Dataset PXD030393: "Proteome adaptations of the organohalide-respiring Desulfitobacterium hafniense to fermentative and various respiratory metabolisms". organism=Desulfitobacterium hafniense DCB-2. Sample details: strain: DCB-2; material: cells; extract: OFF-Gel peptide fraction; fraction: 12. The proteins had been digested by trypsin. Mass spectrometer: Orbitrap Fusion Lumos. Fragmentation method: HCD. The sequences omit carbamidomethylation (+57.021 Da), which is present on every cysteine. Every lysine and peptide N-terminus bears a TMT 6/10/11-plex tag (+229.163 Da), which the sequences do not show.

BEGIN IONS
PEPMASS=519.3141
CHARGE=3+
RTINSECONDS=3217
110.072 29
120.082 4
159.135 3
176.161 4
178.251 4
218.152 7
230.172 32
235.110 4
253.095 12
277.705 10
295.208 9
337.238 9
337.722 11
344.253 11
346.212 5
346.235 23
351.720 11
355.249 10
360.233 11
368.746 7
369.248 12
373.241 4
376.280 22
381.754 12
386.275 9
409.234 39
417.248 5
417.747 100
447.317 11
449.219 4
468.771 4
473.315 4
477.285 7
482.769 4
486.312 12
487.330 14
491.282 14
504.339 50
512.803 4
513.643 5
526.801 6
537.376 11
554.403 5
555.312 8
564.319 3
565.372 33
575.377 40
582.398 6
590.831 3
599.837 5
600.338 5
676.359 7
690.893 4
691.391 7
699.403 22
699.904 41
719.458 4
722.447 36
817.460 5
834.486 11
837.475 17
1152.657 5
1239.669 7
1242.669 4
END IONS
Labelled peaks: 376.280: y1 +K; 447.317: y2 +A; 504.339: y3 +G; 575.377: y4 +A; 722.447: y5 +F; 837.475: y6 +D; 386.275: b1 +R; 582.398: b3 +PV; 719.458: b4 +H; 360.233: b4^2+; 834.486: b5 +D; 417.747: b5^2+; 491.282: b6^2+ +F; 526.801: b7^2+ +A; 555.312: b8^2+ +G; 590.831: b9^2+ +A; 1152.657: y9-H2O; 565.372: b3-NH3; 351.720: b4-NH3^2+; 817.460: b5-NH3; 409.234: b5-NH3^2+; 482.769: b6-NH3^2+; 554.403: a3; 513.643: precursor-NH3^3+; 253.095: internal HD; 449.219: internal PVHD; 110.072: imm. H; 120.082: imm. F; 230.172: tag ion
Suggested sequence: RPVHDFAGAK (99%)
Mods: only the fixed ones
Formula: C65[13C]8H116N18[15N]2O17
Theoretical neutral mass: 1554.9036 Da
Share of listed intensity explained: 63%
Bonds covered: 8 of 9
Source protein: 3-chloro-4-hydroxyphenylacetate reductive dehalogenase (cprA, P81594)
Taxon: Desulfitobacterium hafniense
Measured neutral mass: 1554.920 Da
Peptide ends: one end was not made by the enzyme
Order not fixed by the main ion series: P2-V3